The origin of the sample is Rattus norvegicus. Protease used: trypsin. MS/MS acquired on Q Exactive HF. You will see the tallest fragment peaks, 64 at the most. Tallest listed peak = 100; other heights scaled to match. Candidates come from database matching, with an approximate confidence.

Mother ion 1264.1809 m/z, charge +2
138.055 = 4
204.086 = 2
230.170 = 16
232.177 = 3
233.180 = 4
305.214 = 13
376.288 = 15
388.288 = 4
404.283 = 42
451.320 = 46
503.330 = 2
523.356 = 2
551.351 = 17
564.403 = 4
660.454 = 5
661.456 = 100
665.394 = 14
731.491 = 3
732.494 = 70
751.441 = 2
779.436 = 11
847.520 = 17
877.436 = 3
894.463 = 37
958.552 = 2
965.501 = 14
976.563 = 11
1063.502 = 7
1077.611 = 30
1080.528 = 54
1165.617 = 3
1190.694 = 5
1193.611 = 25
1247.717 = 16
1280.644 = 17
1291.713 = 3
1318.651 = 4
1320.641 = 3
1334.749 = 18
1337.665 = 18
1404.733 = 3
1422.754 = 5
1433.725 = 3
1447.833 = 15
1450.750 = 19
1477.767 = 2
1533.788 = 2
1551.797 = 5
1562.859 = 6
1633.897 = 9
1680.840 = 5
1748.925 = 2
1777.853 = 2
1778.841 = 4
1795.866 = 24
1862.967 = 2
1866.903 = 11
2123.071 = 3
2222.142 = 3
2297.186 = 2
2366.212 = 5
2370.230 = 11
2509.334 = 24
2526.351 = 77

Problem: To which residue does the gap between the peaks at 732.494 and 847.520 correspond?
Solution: Measured gap 115.026 versus residue mass 115.027: a match to aspartate (D).

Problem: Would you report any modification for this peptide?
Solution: Modified: yes (a TMTpro tag on the N-terminus and a TMTpro tag on K18).

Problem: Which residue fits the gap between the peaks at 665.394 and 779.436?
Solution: Difference 114.042, in line with asparagine (N) (residue mass 114.043).

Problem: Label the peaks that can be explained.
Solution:
mz,ion
305.214,tag ion
376.288,a1
404.283,b1
451.320,y1
523.356,a2
551.351,b2
564.403,y2
661.456,y3
665.394,b3
732.494,y4
751.441,a4
779.436,b4
847.520,y5
877.436,b5-NH3
894.463,b5
958.552,y6-H2O
965.501,b6
976.563,y6
1063.502,b7-NH3
1077.611,y7
1080.528,b7
1165.617,a8
1190.694,y8
1193.611,b8
1247.717,y9
1280.644,b9
1320.641,b10-NH3
1334.749,y10
1337.665,b10
1422.754,a11
1433.725,b11-NH3
1447.833,y11
1450.750,b11
1533.788,b12-H2O
1551.797,b12
1562.859,y12
1633.897,y13
1680.840,b13
1748.925,y14
1777.853,b14-H2O
1778.841,b14-NH3
1795.866,b14
1862.967,y15
1866.903,b15

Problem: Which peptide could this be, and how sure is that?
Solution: [+304.2071]-VFNNDADLSGITEDAPLK[+304.2071], probability 0.99

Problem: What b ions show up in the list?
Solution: b1, b2, b3, b4, b5, b6, b7, b8, b9, b10, b11, b12, b13, b14 and b15.